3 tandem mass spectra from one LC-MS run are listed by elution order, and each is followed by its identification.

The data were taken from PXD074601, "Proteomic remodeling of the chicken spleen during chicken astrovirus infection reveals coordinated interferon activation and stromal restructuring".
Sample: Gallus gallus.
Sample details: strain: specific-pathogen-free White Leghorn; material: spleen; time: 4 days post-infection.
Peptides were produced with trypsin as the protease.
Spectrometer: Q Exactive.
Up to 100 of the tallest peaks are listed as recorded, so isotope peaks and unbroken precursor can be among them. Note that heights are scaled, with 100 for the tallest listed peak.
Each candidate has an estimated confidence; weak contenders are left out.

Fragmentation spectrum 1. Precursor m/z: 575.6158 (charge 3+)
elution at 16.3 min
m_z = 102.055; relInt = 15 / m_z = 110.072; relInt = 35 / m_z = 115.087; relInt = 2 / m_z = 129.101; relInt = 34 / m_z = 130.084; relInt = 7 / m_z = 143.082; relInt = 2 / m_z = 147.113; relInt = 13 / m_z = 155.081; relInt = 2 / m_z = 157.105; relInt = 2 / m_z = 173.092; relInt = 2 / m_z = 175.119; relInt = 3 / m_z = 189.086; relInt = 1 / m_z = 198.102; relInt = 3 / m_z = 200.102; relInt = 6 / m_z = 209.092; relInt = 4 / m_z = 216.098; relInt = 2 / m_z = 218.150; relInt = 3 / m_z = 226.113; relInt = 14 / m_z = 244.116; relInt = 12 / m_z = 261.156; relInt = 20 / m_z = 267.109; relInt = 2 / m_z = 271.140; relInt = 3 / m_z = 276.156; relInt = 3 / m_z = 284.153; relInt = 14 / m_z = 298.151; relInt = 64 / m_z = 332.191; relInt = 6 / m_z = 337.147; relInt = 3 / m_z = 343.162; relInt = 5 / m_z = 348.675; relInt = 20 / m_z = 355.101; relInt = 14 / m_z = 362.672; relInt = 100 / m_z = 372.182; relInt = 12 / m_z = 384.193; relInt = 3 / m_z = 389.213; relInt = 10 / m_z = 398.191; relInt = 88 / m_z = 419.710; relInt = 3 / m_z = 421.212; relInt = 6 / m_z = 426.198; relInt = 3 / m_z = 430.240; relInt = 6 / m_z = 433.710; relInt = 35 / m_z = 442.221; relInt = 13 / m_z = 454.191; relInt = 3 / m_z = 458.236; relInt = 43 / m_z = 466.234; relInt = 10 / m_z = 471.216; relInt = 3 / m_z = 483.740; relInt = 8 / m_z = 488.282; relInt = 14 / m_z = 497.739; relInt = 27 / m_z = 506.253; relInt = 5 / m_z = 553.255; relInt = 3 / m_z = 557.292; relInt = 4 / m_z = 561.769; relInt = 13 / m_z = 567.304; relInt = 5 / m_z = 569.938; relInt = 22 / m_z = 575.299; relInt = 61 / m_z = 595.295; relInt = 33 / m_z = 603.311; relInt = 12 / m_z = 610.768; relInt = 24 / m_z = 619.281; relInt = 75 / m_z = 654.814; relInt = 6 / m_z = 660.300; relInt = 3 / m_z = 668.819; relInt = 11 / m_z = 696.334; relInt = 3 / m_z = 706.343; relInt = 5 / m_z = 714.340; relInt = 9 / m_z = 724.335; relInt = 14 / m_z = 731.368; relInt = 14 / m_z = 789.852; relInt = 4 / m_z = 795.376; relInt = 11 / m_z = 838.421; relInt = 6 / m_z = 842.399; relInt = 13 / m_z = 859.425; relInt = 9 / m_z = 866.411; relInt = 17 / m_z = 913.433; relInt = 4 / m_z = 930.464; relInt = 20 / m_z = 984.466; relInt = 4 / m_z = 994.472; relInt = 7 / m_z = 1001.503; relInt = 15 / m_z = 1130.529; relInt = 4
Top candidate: RTAEHEAAQQDVQNK
Conf.: near certain, 99%
Modifications: none; Precursor mass error: +1.0 ppm; Bond coverage: 11 of 14; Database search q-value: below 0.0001; Source protein: Kinectin (KTN1, Q90631); Measured neutral mass: 1723.826 Da
Peak annotations: 362.672 = b6++ | 398.191 = b7++ | 619.281 = b11++ | 298.151 = b5++ | 458.236 = b4 | 110.072 = Imm-H | 433.710 = b8++ | 129.101 = y1-H2O | 595.295 = b5 | 497.739 = b9++ | 610.768 = b11-NH3++ | 569.938 = prec-NH3+++ | 261.156 = y2 | 930.464 = y8 | 866.411 = b8 | 1001.503 = y9 | 102.055 = Imm-E | 488.282 = y4 | 731.368 = y6 | 724.335 = b6 | 842.399 = y7-NH3 | 147.113 = y1 | 561.769 = b10++ | 603.311 = y5 | 668.819 = b12++ | 795.376 = b7 | 389.213 = y3 | 859.425 = y7 | 714.340 = y6-NH3 | 994.472 = b9 | 130.084 = y1-NH3 | 838.421 = a8 | 200.102 = int(AQ) | 421.212 = y7-H2O++ | 430.240 = a4 | 343.162 = int(QDV) | 567.304 = a5 | 984.466 = y9-NH3 | 913.433 = y8-NH3 | 660.300 = b12-NH3++ | 553.255 = b10-NH3++ | 271.140 = int(AAQ) | 471.216 = int(QQDV) | 115.087 = int(AA-CO) | 173.092 = int(TA) | 267.109 = int(EH) | 155.081 = int(TA-H2O) | 143.082 = int(AA)

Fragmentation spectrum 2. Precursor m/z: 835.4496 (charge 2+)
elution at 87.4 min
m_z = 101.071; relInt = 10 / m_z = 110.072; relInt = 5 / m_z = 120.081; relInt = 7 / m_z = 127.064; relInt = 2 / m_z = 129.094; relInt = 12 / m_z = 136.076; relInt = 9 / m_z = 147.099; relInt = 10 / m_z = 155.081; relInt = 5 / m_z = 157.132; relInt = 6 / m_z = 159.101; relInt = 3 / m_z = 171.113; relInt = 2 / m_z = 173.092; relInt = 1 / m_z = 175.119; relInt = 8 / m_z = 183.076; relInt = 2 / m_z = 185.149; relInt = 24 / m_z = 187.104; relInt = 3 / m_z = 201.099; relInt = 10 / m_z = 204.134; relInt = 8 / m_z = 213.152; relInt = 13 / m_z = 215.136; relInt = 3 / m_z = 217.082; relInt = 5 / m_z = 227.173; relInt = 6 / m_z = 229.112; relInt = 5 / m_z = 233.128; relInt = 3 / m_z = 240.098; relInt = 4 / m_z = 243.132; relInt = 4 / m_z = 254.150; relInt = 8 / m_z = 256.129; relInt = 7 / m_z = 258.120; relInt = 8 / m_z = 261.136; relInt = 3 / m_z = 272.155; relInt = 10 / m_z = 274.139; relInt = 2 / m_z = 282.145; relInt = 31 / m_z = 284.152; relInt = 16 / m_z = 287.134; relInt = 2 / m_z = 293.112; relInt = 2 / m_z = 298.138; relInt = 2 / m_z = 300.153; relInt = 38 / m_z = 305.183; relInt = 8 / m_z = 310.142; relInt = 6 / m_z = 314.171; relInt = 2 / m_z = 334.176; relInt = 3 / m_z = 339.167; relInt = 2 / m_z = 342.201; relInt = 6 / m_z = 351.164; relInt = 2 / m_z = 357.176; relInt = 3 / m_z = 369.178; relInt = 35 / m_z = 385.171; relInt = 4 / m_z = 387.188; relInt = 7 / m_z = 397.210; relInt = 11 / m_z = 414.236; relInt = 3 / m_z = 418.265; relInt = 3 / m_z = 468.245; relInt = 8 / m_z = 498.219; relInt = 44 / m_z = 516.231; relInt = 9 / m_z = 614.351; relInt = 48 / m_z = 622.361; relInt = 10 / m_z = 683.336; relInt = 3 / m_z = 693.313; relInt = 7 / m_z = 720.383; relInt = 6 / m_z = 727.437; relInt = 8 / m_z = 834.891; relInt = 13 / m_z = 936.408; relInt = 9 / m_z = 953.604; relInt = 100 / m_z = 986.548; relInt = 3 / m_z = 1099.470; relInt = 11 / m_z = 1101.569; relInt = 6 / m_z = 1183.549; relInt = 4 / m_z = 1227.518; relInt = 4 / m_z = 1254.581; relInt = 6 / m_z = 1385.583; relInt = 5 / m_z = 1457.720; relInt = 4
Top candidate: VLEQVDQHVGFLTGK
Conf.: very likely, 90%
Modifications: none; Precursor mass error: +0.7 ppm; Bond coverage: 8 of 14; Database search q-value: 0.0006; Measured neutral mass: 1668.885 Da
Peak annotations: 622.361 = y6 | 101.071 = Imm-Q | 204.134 = y2 | 305.183 = y3 | 120.081 = Imm-F | 1101.569 = y10 | 342.201 = b3 | 110.072 = Imm-H | 1457.720 = y13 | 418.265 = y4 | 986.548 = y9 | 187.104 = y2-NH3

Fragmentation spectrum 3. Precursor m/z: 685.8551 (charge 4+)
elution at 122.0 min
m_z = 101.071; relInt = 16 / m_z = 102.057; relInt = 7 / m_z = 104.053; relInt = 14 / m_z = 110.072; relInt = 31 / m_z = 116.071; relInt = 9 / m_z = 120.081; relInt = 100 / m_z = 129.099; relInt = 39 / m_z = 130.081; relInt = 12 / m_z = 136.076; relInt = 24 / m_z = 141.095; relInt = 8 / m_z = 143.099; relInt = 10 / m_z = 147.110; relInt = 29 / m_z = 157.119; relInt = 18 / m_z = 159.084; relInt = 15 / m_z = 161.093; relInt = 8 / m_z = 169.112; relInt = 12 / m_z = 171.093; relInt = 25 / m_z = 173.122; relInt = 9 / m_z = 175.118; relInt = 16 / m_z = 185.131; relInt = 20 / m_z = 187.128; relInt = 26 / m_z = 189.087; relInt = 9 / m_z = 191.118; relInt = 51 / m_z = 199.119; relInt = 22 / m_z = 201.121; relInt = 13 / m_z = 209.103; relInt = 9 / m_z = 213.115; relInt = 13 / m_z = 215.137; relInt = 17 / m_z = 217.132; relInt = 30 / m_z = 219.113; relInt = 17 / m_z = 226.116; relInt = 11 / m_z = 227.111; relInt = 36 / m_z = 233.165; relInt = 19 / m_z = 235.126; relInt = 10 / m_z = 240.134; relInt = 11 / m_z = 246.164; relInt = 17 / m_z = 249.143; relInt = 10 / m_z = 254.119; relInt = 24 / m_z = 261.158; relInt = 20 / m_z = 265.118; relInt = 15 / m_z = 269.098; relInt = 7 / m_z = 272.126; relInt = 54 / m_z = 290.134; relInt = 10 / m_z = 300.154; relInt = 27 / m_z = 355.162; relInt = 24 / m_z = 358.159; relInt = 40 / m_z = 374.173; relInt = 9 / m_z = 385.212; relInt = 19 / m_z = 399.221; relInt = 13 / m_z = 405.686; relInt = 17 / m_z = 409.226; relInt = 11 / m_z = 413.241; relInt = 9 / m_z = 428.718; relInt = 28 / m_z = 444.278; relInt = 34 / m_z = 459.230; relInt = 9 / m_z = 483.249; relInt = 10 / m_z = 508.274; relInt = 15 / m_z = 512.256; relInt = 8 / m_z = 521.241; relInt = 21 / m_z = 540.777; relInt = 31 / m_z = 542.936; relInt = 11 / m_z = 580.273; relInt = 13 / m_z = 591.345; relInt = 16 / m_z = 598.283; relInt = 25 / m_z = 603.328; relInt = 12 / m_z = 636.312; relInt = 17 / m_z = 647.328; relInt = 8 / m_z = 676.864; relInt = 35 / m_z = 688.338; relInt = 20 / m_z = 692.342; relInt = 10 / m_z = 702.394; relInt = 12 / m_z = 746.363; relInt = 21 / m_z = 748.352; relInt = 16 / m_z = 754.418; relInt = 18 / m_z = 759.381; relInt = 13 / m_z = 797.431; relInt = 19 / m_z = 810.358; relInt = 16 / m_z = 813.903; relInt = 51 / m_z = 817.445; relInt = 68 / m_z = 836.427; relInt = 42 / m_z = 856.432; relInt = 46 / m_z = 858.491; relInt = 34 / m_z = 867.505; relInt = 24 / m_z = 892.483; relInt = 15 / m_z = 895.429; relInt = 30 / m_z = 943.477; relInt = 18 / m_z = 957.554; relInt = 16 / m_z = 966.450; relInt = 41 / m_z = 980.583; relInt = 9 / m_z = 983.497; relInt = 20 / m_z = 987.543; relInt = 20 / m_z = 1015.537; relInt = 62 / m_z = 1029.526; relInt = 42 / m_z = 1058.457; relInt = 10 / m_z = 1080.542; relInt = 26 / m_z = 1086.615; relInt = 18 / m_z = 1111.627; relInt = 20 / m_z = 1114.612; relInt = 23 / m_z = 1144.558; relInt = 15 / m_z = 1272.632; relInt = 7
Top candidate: AFDLRPPFAVPEQKDPDPEFPTVK
Conf.: near certain, 99%
Modifications: none; Precursor mass error: +0.2 ppm; Bond coverage: 12 of 23; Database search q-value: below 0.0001; Measured neutral mass: 2739.391 Da
Peak annotations: 120.081 = Imm-F | 817.445 = y7 | 1015.537 = b9 | 813.903 = y14++ | 191.118 = a2 | 856.432 = b15++ | 1029.526 = y9 | 444.278 = y4 | 147.110 = y1 | 598.283 = int(PEQKD) | 355.162 = int(PEQ) | 1114.612 = b10 | 987.543 = a9 | 797.431 = b7 | 1086.615 = a10 | 219.113 = b2 | 591.345 = y5 | 101.071 = Imm-Q | 1144.558 = y10 | 508.274 = b9++ | 399.221 = b7++ | 702.394 = y6-H2O | 603.328 = b5 | 409.226 = y7++ | 542.936 = y14+++ | 692.342 = y12-NH3++ | 374.173 = int(PEF) | 102.057 = Imm-E | 1272.632 = y11